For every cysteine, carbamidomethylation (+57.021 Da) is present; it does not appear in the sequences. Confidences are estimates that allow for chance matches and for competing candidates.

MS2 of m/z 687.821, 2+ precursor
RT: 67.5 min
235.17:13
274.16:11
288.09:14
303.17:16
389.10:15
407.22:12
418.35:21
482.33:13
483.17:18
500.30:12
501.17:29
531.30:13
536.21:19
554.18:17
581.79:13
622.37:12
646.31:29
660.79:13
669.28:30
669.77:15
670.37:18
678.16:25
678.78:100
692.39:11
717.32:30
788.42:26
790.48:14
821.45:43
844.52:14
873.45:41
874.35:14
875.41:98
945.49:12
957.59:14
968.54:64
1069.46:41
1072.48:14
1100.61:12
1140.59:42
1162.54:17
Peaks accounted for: precursor-H2O++ = 678.78, y8 = 968.54, y7 = 821.45, y10 = 1140.59, y9 = 1069.46, b5-H2O = 536.21, b5 = 554.18, b3-H2O = 288.09, b2 = 235.17, b4 = 407.22, y6 = 692.39
Sequence: FSATFEEDTVTK
Conf.: very likely
Next best: none
Modifications: none | Monoisotopic mass: 1373.6351 Da | Bond coverage: 5 of 11 | Source protein: Thioredoxin domain-containing protein (AB1Y20_015112, A0AB34JXH3) | Residues: 335-346 | Species: Prymnesium parvum | Neutral mass: 1373.627 Da

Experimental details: The sample was sourced from Prymnesium parvum. Experimental condition: strain: 12B1; material: lyophilized cell pellet; extract: tryptic peptides (urea/SDS lysate). Digestion enzyme: trypsin. Tandem mass spectra were obtained on Orbitrap Fusion by means of CID fragmentation. MS2 resolution: low (0.5 m/z tolerance).